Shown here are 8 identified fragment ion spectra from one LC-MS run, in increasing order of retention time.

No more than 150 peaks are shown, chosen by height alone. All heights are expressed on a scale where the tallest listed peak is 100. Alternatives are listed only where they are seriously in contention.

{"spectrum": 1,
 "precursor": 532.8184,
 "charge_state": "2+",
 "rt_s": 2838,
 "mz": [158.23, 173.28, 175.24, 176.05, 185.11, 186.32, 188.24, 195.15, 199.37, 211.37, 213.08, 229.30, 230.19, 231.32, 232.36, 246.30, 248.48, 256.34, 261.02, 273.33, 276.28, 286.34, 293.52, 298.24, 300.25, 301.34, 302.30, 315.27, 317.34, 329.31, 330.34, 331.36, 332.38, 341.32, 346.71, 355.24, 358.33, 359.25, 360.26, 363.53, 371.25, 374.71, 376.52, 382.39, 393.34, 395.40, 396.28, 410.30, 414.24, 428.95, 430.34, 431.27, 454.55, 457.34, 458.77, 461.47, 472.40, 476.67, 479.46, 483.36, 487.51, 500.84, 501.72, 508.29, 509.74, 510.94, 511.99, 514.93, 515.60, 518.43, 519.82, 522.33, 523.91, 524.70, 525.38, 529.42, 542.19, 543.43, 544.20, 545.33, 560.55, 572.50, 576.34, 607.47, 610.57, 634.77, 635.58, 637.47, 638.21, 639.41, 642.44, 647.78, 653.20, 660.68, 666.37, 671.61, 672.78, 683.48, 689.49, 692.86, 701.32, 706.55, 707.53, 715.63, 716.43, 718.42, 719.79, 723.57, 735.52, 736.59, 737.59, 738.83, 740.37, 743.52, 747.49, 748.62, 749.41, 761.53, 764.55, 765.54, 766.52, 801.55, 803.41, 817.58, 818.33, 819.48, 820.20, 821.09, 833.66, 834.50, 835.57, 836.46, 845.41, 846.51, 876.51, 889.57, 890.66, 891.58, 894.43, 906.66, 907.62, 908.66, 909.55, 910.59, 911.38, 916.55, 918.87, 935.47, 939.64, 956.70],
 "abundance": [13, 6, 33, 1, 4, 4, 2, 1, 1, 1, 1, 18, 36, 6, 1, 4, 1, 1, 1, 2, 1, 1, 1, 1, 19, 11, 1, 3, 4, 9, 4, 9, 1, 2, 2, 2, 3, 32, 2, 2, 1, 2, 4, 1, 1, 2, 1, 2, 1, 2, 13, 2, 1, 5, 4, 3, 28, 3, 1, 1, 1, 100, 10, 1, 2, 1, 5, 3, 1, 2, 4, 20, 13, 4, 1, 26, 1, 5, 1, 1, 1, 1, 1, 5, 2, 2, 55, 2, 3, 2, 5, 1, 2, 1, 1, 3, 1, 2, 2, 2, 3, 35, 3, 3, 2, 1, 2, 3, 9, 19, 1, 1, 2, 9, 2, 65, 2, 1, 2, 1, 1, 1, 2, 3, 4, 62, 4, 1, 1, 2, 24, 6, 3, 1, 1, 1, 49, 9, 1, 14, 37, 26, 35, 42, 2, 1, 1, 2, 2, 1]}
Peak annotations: y1 at 175.24; y2 at 246.30; y3 at 317.34; y4 at 430.34; y5 at 543.43; y6 at 706.55; b1 at 359.25; b2 at 522.33; b3 at 635.58; b4 at 748.62; b5 at 819.48; b6 at 890.66; y1-NH3 at 158.23; y2-NH3 at 229.30; y3-NH3 at 300.25; a1 at 331.36; a3 at 607.47; prec-H2O 2+ at 523.91; b1 isotope at 360.26; y4 isotope at 431.27; y6 isotope at 707.53; b6 isotope at 891.58
Peptide call: (+229.16)-EYLLAAR (prob. 99%)
Error: -0.6 ppm | Intensity explained: 42%

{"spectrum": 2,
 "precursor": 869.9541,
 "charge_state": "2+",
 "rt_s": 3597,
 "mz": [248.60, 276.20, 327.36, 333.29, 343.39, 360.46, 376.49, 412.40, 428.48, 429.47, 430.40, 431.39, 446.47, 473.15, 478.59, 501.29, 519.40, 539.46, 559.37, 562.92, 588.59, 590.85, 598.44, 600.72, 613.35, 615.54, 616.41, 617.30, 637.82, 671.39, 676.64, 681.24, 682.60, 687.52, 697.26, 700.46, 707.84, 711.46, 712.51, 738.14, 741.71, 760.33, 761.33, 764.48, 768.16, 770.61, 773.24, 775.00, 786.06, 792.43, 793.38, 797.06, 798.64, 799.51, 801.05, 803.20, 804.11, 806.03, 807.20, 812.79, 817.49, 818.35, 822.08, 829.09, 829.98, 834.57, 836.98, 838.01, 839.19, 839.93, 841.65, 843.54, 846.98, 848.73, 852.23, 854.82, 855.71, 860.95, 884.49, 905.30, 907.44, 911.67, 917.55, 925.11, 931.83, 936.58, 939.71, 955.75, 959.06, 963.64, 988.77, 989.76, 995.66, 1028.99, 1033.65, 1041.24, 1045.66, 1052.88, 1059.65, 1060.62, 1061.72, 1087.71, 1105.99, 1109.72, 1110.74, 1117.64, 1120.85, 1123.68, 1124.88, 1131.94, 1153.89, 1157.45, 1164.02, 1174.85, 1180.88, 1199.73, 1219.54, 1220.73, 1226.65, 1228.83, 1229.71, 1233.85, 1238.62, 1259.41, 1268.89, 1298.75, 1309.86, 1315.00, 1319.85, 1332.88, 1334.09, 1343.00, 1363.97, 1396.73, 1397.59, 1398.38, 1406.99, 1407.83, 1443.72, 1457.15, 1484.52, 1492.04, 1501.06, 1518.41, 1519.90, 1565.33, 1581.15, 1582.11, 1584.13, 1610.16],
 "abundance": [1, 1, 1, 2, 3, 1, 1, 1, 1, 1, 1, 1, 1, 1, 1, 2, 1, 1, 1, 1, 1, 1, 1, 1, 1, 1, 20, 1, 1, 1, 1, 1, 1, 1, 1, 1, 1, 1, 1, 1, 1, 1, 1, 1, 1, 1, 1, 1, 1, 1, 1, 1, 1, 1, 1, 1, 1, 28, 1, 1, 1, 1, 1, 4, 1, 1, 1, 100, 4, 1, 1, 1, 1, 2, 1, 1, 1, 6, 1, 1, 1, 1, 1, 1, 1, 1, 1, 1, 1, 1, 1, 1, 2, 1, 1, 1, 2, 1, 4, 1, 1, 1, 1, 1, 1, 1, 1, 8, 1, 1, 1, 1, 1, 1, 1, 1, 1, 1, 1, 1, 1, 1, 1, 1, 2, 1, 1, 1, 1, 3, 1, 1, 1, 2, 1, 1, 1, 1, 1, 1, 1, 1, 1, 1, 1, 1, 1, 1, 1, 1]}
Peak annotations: y10 at 1123.68; y13 at 1396.73; b1 at 343.39; b4 at 616.41; prec-H2O 2+ at 860.95; b4 isotope at 617.30; y10 isotope at 1124.88; y13 isotope at 1397.59
Peptide call: (+229.16)-ISADAM(+15.99)M(+15.99)QALLGTR (prob. 99%)
Error: -1.1 ppm | Intensity explained: 16%

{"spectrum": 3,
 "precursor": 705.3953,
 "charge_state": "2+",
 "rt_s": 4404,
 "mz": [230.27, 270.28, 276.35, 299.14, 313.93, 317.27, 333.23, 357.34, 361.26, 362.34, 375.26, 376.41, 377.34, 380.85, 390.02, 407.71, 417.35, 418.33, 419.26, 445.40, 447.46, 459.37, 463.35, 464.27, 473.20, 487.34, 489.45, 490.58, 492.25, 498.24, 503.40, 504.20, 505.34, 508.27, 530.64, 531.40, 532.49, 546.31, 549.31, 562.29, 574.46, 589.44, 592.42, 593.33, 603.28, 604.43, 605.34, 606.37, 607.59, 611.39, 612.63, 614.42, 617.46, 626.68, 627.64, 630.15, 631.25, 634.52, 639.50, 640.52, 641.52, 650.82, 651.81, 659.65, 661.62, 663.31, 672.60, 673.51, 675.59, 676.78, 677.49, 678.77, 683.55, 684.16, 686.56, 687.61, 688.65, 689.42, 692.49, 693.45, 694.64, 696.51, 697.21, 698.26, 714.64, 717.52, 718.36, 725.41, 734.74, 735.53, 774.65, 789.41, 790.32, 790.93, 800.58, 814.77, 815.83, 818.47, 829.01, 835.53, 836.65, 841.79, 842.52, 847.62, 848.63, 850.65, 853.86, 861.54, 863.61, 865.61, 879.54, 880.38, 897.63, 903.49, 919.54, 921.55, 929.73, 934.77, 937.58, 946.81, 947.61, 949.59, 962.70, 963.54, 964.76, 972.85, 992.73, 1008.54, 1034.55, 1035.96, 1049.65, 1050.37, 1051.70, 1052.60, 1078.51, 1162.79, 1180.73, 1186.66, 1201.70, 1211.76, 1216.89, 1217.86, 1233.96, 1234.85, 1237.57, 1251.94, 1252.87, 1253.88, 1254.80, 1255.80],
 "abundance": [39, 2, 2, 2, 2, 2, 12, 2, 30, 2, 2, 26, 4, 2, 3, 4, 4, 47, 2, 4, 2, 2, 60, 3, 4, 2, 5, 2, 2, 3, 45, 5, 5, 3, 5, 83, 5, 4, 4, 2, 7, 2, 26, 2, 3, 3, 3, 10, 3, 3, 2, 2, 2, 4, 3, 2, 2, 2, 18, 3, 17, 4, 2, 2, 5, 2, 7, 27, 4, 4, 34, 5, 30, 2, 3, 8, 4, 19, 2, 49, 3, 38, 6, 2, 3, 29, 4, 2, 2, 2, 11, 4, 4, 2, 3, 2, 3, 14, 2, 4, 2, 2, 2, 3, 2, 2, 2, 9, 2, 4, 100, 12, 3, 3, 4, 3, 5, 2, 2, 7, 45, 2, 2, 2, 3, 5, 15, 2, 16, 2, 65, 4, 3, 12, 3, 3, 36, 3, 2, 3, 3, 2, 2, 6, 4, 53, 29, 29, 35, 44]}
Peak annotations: y1 at 376.41; y2 at 463.35; y3 at 592.42; y4 at 693.45; y5 at 879.54; y6 at 992.73; y7 at 1049.65; b1 at 361.26; b2 at 418.33; b3 at 531.40; b4 at 717.52; b5 at 818.47; b6 at 947.61; b7 at 1034.55; y2-H2O at 445.40; y5-H2O at 861.54; b5-H2O at 800.58; a1 at 333.23; a3 at 503.40; a4 at 689.42; prec-H2O 2+ at 696.51; b1 isotope at 362.34; y1 isotope at 377.34; b2 isotope at 419.26; y2 isotope at 464.27; b3 isotope at 532.49; y3 isotope at 593.33; y4 isotope at 694.64; b4 isotope at 718.36; y5 isotope at 880.38
Peptide call: (+229.16)-MGIWTESK(+229.16) (prob. 99%)
Error: -2.1 ppm | Intensity explained: 51%

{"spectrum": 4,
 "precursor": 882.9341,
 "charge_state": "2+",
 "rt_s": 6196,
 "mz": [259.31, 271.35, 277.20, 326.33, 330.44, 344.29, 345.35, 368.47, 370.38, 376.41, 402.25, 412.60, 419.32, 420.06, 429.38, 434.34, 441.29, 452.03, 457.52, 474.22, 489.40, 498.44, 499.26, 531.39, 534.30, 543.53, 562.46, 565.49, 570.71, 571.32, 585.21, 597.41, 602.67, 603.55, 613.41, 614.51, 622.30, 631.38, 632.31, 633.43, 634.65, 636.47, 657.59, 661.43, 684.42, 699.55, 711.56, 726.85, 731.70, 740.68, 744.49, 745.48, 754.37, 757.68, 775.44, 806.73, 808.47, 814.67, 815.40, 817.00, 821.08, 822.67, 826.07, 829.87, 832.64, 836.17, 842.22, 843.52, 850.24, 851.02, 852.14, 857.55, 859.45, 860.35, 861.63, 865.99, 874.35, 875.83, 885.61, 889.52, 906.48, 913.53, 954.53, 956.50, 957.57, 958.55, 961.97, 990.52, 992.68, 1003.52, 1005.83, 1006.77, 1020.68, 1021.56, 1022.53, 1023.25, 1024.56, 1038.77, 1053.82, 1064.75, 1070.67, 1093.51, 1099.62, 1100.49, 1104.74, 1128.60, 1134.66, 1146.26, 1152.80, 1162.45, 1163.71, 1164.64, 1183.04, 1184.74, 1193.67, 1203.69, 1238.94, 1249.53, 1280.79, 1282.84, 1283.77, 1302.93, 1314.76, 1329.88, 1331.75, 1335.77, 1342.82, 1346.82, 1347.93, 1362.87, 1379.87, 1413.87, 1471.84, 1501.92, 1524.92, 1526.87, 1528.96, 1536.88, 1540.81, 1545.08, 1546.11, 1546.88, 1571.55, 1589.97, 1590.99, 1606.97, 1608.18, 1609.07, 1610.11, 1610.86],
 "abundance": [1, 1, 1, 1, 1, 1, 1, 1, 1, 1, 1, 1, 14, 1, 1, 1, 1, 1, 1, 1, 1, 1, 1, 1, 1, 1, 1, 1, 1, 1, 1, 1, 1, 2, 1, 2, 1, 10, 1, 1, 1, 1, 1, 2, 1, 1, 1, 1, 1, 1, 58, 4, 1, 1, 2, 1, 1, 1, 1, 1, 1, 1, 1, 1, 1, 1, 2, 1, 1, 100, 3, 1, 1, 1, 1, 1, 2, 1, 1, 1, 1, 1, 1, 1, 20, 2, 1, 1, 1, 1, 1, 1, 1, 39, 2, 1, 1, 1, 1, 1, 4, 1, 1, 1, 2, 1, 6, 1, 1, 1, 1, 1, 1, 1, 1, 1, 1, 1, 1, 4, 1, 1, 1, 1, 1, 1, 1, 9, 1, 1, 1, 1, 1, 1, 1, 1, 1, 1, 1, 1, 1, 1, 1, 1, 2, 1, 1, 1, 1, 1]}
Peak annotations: y3 at 419.32; y5 at 631.38; y6 at 744.49; b7 at 1021.56; b8 at 1134.66; b10 at 1346.82; y5 isotope at 632.31; y6 isotope at 745.48; b7 isotope at 1022.53; b10 isotope at 1347.93
Peptide call: (+229.16)-GM(+15.99)QVNMDIPDMLR (prob. 99%)
Error: -2.0 ppm | Intensity explained: 40%

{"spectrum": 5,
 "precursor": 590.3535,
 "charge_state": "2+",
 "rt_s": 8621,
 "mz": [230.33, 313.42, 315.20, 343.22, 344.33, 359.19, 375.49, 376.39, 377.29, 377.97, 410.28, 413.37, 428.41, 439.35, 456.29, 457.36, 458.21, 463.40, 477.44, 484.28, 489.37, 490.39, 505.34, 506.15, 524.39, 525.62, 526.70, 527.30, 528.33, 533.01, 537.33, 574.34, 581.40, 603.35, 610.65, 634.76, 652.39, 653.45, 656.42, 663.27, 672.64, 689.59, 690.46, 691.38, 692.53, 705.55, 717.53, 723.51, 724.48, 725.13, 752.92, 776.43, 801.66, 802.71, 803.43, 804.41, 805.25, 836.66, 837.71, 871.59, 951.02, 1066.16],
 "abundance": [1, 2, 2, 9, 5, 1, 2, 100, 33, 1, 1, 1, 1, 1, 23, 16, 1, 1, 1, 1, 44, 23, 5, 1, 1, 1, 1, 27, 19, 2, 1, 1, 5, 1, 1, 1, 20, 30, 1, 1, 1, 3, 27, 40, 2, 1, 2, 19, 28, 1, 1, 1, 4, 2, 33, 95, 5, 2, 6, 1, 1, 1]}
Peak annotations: y1 at 376.39; y2 at 489.37; y3 at 652.39; y4 at 723.51; b6 at 691.38; b7 at 804.41; prec-H2O 2+ at 581.40; y1 isotope at 377.29; b6 isotope at 692.53; b7 isotope at 805.25
Peptide call: (+42.01)-MGLLAYLK(+229.16) (prob. 98%)
Error: -1.0 ppm | Intensity explained: 56%

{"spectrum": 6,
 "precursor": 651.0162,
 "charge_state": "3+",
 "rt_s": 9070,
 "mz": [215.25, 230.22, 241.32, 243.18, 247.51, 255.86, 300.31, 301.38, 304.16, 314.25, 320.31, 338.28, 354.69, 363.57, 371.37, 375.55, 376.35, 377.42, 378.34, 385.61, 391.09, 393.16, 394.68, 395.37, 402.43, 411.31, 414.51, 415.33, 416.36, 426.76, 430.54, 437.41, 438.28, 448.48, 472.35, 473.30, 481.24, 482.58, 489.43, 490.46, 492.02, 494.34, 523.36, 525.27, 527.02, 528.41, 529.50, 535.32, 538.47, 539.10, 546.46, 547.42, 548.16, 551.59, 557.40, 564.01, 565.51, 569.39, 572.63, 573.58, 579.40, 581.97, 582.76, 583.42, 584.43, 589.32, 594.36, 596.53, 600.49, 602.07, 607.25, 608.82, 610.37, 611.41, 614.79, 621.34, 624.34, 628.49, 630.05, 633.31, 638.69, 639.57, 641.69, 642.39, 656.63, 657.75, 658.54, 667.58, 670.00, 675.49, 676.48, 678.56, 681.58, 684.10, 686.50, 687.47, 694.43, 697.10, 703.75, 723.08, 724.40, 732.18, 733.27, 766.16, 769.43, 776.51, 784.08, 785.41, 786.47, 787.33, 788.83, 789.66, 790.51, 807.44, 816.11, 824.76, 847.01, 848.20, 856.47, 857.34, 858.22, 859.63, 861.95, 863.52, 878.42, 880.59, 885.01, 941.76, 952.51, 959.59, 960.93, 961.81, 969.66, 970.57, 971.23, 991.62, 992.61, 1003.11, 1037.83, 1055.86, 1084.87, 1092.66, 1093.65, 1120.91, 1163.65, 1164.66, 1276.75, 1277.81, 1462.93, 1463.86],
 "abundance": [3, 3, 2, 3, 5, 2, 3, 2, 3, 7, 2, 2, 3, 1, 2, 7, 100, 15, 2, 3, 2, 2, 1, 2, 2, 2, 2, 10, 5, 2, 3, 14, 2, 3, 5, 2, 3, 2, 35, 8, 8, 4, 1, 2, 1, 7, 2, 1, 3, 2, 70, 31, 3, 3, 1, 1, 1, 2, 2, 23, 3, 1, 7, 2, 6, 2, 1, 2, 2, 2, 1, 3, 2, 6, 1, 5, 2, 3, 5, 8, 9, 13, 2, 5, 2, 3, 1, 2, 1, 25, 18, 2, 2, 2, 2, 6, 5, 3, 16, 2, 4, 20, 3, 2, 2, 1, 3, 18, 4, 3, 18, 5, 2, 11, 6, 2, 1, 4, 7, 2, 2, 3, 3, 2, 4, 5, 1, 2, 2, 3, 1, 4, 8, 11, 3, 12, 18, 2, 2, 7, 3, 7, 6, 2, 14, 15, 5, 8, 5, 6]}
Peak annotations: y1 at 376.35; y4 at 675.49; y6 at 859.63; y10 2+ at 610.37; b7 2+ at 489.43; b8 at 1092.66; b8 2+ at 546.46; b9 at 1163.65; b10 at 1276.75; b10 2+ at 638.69; b3-H2O at 583.42; b9-H2O 2+ or a3 at 573.58; b13 2+ or y5 at 788.83; y1 isotope at 377.42; b8 isotope at 1093.65
Peptide call: (+229.16)-WANMSSADALGLEK(+229.16) (prob. 98%)
Error: -1.0 ppm | Intensity explained: 37%

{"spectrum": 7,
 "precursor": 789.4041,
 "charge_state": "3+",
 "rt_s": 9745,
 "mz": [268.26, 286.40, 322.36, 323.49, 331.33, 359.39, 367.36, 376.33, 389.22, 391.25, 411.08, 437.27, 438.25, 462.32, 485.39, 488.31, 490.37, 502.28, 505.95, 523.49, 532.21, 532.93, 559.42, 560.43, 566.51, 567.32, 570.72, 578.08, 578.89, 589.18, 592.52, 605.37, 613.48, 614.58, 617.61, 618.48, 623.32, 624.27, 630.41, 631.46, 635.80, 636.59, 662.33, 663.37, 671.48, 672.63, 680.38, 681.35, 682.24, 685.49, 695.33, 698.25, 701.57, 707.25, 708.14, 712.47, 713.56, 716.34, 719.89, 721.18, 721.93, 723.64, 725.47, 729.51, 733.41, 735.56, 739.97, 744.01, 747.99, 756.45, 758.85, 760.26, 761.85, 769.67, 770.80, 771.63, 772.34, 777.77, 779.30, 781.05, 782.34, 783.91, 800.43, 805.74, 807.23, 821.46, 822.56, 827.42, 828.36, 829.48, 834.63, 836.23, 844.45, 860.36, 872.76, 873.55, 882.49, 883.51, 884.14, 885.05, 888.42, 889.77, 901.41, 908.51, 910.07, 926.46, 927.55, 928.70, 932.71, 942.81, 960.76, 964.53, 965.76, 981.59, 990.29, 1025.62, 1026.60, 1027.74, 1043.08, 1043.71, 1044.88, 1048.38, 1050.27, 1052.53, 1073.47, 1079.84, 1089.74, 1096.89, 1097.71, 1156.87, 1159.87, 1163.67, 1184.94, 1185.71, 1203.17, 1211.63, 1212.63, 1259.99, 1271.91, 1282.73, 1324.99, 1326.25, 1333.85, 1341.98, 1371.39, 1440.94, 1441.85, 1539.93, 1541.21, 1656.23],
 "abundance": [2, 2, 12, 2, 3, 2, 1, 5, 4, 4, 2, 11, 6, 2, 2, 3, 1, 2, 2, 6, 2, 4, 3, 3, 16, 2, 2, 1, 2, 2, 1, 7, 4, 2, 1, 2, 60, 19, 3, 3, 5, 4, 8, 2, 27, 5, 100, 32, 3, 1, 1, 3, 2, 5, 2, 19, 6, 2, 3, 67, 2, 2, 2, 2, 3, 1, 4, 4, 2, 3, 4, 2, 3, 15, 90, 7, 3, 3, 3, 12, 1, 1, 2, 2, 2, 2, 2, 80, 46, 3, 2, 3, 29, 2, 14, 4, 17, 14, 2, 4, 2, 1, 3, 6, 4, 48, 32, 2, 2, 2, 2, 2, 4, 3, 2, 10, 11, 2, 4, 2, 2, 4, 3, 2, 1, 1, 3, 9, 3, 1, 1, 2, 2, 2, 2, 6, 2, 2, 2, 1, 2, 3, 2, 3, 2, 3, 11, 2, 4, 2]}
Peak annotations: y2 at 322.36; y3 at 437.27; y4 at 566.51; y5 at 623.32; y6 at 680.38; y7 at 827.42; y8 at 926.46; y11 at 1211.63; b1 at 331.33; b3 at 485.39; b4 at 613.48; b5 at 712.47; b6 at 769.67; b7 at 882.49; b11 2+ at 671.48; b12 at 1440.94; b12 2+ at 721.18; b13 2+ at 770.80; b14 2+ at 844.45; b15 2+ at 872.76; b17 2+ at 965.76; b19 2+ at 1096.89; y5-H2O at 605.37; y8-H2O at 908.51; y6-H2O or b11-H2O 2+ at 662.33; y9 or b8-NH3 at 1025.62; y4 isotope at 567.32; b4 isotope at 614.58; y5 isotope at 624.27; y6 isotope at 681.35; b5 isotope at 713.56; y7 isotope at 828.36; y8 isotope at 927.55; y11 isotope at 1212.63
Peptide call: (+229.16)-TGPQVGLC(+57.02)LDAVVFGGEDFR (prob. 99%)
Error: -1.5 ppm | Intensity explained: 71%

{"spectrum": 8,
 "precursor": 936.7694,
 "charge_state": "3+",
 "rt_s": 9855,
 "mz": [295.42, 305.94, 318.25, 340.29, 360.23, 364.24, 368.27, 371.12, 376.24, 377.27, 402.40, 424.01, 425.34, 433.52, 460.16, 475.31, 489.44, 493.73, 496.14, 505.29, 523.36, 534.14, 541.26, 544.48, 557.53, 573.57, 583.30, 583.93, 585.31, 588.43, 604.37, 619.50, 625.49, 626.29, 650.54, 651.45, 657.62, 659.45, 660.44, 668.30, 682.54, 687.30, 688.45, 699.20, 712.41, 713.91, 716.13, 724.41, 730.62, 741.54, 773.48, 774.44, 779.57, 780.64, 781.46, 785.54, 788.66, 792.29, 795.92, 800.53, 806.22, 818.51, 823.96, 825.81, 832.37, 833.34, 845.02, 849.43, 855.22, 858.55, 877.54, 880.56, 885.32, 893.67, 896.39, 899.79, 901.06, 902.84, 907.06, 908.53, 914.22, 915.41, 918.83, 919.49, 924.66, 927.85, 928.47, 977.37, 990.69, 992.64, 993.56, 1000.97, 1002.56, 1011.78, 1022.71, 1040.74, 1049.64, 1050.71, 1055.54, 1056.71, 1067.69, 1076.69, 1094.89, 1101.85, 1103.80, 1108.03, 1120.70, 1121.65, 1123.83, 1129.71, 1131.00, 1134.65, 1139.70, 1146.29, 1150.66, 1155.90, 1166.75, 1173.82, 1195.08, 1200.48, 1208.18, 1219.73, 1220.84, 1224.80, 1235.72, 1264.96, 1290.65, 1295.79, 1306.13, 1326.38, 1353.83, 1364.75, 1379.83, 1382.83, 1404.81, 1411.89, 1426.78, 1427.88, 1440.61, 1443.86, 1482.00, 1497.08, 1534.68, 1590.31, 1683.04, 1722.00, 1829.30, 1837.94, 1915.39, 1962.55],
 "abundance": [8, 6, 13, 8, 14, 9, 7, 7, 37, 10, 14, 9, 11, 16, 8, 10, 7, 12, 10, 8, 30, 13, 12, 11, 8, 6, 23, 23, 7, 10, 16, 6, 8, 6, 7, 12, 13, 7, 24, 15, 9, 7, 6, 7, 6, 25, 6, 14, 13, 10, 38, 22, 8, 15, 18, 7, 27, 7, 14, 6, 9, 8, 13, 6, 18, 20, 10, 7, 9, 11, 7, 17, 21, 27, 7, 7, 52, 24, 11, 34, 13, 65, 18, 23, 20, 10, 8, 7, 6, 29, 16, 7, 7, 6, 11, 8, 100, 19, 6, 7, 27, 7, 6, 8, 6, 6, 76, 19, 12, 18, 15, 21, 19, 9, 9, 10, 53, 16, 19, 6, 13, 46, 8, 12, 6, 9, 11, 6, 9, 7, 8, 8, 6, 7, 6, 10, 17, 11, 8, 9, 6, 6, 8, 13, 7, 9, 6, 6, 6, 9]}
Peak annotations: y3 at 425.34; y5 at 659.45; y8 at 992.64; y9 at 1049.64; y10 at 1120.70; y11 at 1219.73; y12 at 1382.83; b4 at 660.44; b5 at 773.48; b7 at 1067.69; b8 at 1166.75; b10 at 1426.78; b12 2+ at 845.02; b13 2+ at 880.56; y12-H2O at 1364.75; b14 2+ or a6 at 908.53; b5 isotope at 774.44; y8 isotope at 993.56; y9 isotope at 1050.71; y10 isotope at 1121.65; y11 isotope at 1220.84; b10 isotope at 1427.88
Peptide call: (+229.16)-DNSNLYMVMEYVAGGEM(+15.99)FSHLR (prob. 99%)
Error: -2.0 ppm | Intensity explained: 28%

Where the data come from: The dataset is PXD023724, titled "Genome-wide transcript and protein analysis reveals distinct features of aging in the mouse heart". Taxonomy: Mus musculus. Peptides were generated by digestion with trypsin. Fragmentation by CID; spectra measured on Orbitrap Fusion. The fragment scans are low resolution (about ±0.5 m/z).